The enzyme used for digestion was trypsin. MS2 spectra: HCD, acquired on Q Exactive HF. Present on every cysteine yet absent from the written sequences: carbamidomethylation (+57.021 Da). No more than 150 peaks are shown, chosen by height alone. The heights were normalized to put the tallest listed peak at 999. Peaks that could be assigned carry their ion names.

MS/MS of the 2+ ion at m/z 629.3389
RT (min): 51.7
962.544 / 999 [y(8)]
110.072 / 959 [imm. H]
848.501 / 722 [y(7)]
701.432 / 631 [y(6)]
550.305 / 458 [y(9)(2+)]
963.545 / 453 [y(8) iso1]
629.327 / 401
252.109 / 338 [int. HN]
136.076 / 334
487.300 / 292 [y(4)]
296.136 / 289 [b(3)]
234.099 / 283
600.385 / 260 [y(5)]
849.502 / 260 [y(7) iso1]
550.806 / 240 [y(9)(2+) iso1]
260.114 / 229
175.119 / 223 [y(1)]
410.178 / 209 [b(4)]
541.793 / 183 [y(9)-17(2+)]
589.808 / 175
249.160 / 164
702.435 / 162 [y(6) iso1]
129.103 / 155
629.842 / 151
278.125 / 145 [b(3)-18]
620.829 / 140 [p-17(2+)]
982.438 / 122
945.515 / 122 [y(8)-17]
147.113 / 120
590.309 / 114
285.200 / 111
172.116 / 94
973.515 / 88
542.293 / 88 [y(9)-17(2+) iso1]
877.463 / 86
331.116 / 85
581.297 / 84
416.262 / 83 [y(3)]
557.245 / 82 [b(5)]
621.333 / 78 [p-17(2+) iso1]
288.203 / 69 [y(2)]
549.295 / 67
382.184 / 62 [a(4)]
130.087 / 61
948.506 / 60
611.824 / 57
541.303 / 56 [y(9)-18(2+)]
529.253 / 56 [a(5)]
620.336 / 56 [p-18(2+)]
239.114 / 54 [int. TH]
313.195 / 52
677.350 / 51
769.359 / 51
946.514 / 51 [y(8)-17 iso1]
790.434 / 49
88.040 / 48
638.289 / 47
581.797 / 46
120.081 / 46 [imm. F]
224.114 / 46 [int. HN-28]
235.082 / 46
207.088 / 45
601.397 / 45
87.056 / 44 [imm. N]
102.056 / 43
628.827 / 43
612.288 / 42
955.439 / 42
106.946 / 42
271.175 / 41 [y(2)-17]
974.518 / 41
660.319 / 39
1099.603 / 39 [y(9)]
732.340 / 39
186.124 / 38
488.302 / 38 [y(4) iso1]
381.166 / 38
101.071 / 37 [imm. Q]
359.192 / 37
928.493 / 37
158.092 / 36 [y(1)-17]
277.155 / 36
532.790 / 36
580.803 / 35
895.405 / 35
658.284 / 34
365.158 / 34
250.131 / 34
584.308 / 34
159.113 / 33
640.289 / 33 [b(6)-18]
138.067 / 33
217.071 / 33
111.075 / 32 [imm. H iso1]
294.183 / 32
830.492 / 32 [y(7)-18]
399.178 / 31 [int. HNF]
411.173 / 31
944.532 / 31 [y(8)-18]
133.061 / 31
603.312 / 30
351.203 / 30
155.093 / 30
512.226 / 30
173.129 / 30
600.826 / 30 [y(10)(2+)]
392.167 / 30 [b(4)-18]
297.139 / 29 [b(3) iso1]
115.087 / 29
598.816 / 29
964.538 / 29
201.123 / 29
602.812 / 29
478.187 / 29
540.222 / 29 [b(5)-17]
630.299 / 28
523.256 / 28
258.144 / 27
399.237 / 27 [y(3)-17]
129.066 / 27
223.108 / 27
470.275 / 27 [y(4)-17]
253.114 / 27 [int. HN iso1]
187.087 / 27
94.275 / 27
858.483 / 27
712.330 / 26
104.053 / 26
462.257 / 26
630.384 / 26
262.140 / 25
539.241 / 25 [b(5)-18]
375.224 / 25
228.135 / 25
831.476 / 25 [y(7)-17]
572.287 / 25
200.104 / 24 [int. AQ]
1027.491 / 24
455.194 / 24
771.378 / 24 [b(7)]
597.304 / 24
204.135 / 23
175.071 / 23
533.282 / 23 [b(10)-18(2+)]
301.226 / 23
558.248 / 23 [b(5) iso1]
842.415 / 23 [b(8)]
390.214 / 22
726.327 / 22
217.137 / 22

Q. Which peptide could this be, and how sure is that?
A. GTHNFTIAQLR
Confidence in the match: 0.99

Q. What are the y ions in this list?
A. y1, y2, y3, y4, y5, y6, y7, y8, y9 and y10.

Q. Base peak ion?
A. The ion y(8) accounts for m/z 962.544: the last 8 residues (NFTIAQLR), charge 1+.

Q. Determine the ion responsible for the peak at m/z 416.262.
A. The ion at m/z 416.262 is y(3), corresponding to the last 3 residues (QLR), charge 1+.

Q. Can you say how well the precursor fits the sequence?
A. Referenced to the computed m/z of 629.3386, the error is +0.5 ppm.